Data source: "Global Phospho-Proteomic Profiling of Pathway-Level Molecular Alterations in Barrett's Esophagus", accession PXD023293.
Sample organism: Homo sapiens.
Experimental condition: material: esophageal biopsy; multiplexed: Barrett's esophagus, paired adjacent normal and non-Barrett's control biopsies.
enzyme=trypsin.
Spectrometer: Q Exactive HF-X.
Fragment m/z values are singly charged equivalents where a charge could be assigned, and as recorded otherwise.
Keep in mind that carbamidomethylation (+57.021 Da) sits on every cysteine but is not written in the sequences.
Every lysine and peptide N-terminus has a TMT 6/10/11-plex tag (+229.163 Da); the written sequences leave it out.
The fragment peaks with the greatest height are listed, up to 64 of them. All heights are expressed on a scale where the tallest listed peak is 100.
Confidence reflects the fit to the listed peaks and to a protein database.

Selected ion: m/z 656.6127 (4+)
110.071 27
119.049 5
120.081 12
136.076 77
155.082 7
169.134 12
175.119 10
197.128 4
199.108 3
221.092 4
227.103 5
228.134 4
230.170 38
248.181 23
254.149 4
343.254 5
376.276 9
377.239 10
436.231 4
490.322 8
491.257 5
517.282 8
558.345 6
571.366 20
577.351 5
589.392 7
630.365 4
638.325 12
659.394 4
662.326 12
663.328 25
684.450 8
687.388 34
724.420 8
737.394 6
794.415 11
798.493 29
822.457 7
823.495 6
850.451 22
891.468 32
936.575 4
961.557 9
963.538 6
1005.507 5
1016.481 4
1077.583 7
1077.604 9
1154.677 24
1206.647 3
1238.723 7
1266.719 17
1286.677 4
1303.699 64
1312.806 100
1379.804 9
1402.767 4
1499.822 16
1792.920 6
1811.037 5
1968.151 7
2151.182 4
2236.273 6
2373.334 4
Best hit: IIDINYYPVPEACLSNKR [99%]
Modified residues: only the fixed ones
Formula: C113[13C]8H193N27[15N]2O33S
Precursor mass error: -1.1 ppm
Labelled peaks: 175.119 is y1 +R; 1077.604 is y7; 1206.647 is y8 +E; 1303.699 is y9 +P; 1402.767 is y10 +V; 1499.822 is y11 +P; 343.254 is b1 +I; 571.366 is b3 +ID; 684.450 is b4 +I; 798.493 is b5 +N; 961.557 is b6 +Y; 1286.677 is y9-NH3; 136.076 is immonium Y; 230.170 is cleaved tag